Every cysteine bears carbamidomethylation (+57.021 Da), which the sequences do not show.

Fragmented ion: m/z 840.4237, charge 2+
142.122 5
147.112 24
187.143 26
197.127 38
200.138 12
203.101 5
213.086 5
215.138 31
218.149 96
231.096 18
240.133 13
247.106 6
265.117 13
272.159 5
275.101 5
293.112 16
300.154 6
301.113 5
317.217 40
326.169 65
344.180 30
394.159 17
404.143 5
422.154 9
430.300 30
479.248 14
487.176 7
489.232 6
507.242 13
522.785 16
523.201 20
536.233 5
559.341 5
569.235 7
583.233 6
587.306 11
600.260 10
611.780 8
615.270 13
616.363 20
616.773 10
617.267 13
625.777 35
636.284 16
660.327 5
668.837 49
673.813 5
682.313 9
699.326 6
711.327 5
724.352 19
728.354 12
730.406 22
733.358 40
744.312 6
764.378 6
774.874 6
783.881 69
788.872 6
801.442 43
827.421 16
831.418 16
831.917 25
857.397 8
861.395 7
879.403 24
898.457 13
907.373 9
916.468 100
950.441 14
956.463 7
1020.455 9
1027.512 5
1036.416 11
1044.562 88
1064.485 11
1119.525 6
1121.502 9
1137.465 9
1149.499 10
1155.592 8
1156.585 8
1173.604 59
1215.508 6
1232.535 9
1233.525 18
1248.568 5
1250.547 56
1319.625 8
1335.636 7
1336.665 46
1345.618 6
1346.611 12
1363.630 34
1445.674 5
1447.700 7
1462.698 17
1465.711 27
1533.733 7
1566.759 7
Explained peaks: 147.112 (y1 +K) | 218.149 (y2 +A) | 317.217 (y3 +V) | 430.300 (y4 +L) | 559.341 (y5 +E) | 616.363 (y6 +G) | 730.406 (y7 +N) | 801.442 (y8 +A) | 916.468 (y9 +D) | 1044.562 (y10 +K) | 522.785 (y10^2) | 1173.604 (y11 +E) | 587.306 (y11^2) | 1336.665 (y12 +Y) | 668.837 (y12^2) | 1465.711 (y13 +E) | 733.358 (y13^2) | 1566.759 (y14 +T) | 783.881 (y14^2) | 215.138 (b2 +IT) | 344.180 (b3 +E) | 507.242 (b4 +Y) | 636.284 (b5 +E) | 764.378 (b6 +K) | 879.403 (b7 +D) | 950.441 (b8 +A) | 1064.485 (b9 +N) | 1121.502 (b10 +G) | 1250.547 (b11 +E) | 625.777 (b11^2) | 1363.630 (b12 +L) | 682.313 (b12^2) | 1462.698 (b13 +V) | 1533.733 (b14 +A) | 200.138 (y2-H2O) | 898.457 (y9-H2O) | 1155.592 (y11-H2O) | 1156.585 (y11-NH3) | 660.327 (y12-NH3^2) | 1447.700 (y13-H2O) | 724.352 (y13-H2O^2) | 774.874 (y14-H2O^2) | 197.127 (b2-H2O) | 326.169 (b3-H2O) | 489.232 (b4-H2O) | 861.395 (b7-H2O) | 1232.535 (b11-H2O) | 1233.525 (b11-NH3) | 616.773 (b11-H2O^2) | 617.267 (b11-NH3^2) | 1345.618 (b12-H2O) | 1346.611 (b12-NH3) | 1445.674 (b13-NH3) | 187.143 (a2) | 479.248 (a4) | 1335.636 (a12) | 831.418 (precursor-H2O^2) | 831.917 (precursor-NH3^2) | 203.101 (internal-TE-CO) | 213.086 (internal-TE-H2O) | 231.096 (internal-TE) | 265.117 (internal-EY-CO) | 275.101 (internal-EY-H2O) | 293.112 (internal-EY) | 300.154 (internal-GEL) | 301.113 (internal-DAN) | 394.159 (internal-TEY) | 404.143 (internal-EYE-H2O) | 422.154 (internal-EYE) | 523.201 (internal-TEYE) | 536.233 (internal-YEKD)
Peptide matches:
1) ITEYEKDANGELVAK [99%]
Elemental formula: C73H118N18O27
Calculated monoisotopic mass: 1678.8414 Da
Matched intensity: 87%
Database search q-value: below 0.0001
Order not fixed by the main ion series: none

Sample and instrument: Digest: trypsin. How were the spectra acquired? On Orbitrap Fusion Lumos, using HCD.